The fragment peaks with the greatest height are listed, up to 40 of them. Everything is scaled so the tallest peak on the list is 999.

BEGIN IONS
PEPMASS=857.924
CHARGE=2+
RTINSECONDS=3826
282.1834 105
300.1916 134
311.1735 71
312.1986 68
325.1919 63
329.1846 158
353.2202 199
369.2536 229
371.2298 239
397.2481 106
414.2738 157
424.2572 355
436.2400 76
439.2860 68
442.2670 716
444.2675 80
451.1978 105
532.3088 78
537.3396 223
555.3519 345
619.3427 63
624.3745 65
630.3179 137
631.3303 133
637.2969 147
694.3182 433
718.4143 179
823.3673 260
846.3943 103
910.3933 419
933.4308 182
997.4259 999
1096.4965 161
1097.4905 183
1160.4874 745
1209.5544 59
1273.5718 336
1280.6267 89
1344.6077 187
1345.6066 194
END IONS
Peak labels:
m/z 282.1834: b3-H2O
m/z 300.1916: b3
m/z 353.2202: b4-H2O
m/z 371.2298: b4
m/z 414.2738: a5
m/z 424.2572: b5-H2O
m/z 442.2670: b5
m/z 451.1978: y3
m/z 537.3396: b6-H2O
m/z 555.3519: b6
m/z 630.3179: y6-CH4SO
m/z 637.2969: y5
m/z 694.3182: y6
m/z 718.4143: b7
m/z 823.3673: y7
m/z 846.3943: y8-CH4SO
m/z 910.3933: y8
m/z 933.4308: y9-CH4SO
m/z 997.4259: y9
m/z 1096.4965: y10-CH4SO
m/z 1097.4905: y10-CH4SO M+1
m/z 1160.4874: y10
m/z 1273.5718: y11
m/z 1344.6077: y12
m/z 1345.6066: y12 M+1
Hits:
* SVLAALYSSEGSVM(ox)ER (99%)
PTMs: oxidation on M14
Elemental formula: C72H119N19O27S
Monoisotopic mass: 1713.8244 Da
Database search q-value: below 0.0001
Observed mass: 1713.833 Da
Residues the ladder does not order: S1-L3, S12-V13, M14-R16

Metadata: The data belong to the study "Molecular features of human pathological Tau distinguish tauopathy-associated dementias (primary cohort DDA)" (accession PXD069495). This one is from Homo sapiens. The sample: material: cerebral cortex; clinical group: Alzheimer disease; extract: sarkosyl-insoluble fraction. Peptides were generated by digestion with trypsin. Run on timsTOF Pro.